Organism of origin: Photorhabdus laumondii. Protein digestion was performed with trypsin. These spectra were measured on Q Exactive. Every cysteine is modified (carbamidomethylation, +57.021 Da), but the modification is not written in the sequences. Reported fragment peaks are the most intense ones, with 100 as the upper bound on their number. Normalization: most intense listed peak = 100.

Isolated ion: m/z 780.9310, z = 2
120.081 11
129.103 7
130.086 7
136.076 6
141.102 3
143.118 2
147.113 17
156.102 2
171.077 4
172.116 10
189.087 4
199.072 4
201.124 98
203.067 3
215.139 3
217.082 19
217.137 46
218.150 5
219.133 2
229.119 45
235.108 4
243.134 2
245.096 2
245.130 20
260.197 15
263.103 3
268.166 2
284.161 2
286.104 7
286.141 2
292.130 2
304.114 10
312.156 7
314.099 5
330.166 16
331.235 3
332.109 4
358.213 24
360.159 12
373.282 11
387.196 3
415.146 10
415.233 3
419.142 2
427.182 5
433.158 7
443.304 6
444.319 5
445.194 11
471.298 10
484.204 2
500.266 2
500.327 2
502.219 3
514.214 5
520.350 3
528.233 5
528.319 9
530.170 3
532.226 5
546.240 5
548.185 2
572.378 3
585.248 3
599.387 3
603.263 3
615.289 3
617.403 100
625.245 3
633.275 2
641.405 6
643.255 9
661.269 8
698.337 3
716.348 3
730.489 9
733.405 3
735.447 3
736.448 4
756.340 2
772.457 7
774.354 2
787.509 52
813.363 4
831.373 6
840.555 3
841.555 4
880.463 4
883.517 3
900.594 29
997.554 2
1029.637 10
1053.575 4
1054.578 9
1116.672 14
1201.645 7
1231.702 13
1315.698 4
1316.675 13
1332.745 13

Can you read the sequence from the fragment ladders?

The precursor ion (m/z 780.9310, charge 2+) has a neutral mass of 1559.847 Da.

y series, reading in from the C-terminus, initial value water plus a proton (19.018):
y1 147.113: +128.095 = K
y2 260.197: +113.084 = L/I
y3 373.282: +113.085 = L/I
y4 520.350: +147.068 = F
y5 617.403: +97.053 = P
y6 730.489: +113.086 = L/I
y7 787.509: +57.020 = G
y8 900.594: +113.085 = L/I
y9 1029.637: +129.043 = E
y10 1116.672: +87.035 = S
y11 1231.702: +115.030 = D
y12 1332.745: +101.043 = T
Last y ion to MH+: 228.11 = a gap that could be D + L/I, or E + V, or M + P

b fragments, read from the N-terminus, starting with one proton (1.007):
b2 229.119: +228.112 = a gap that could be D + L/I, or E + V, or M + P
b3 330.166: +101.047 = T
b4 445.194: +115.028 = D
b5 532.226: +87.032 = S
b6 661.269: +129.043 = E
b7 774.354: +113.085 = L/I
b8 831.373: +57.019 = G

Result: [228.112 Da]TDSELGLPFLLK, incomplete where a mass is shown. L stands for leucine or isoleucine, which have the same mass.

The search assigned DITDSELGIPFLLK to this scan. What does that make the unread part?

228.112 Da is DI, whose residues add up to 228.111.
Peptide mass: 1559.845 Da (calculated).

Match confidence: confident, 99%
Marked peaks:
  120.081 immonium F
  129.103 y1-18
  130.086 y1-17
  147.113 y1
  189.087 internal TD-28
  199.072 internal TD-18
  201.124 a2
  203.067 internal DS
  215.139 internal IT
  217.082 internal TD
  229.119 b2
  243.134 internal EL
  260.197 y2
  268.166 internal GIP
  286.104 internal TDS-18
  304.114 internal TDS
  312.156 b3-18
  314.099 internal DSE-18
  330.166 b3
  332.109 internal DSE
  358.213 internal IPF
  373.282 y3
  415.233 internal GIPF
  427.182 b4-18
  433.158 internal TDSE
  445.194 b4
  471.298 internal IPFL
  514.214 b5-18
  520.350 y4
  532.226 b5
  617.403 y5
  633.275 a6
  643.255 b6-18
  661.269 b6
  730.489 y6
  756.340 b7-18
  774.354 b7
  787.509 y7
  813.363 b8-18
  831.373 b8
  900.594 y8
  1029.637 y9
  1116.672 y10
  1231.702 y11
  1332.745 y12
Probably mixed in: MIDFGNFYQLIAK, charge 2, m/z 780.40; its peaks: y2 218.150, b2 245.130, y3 331.235, b3 360.159, y4 444.319, y5 572.378, y6 735.447, y9 1053.575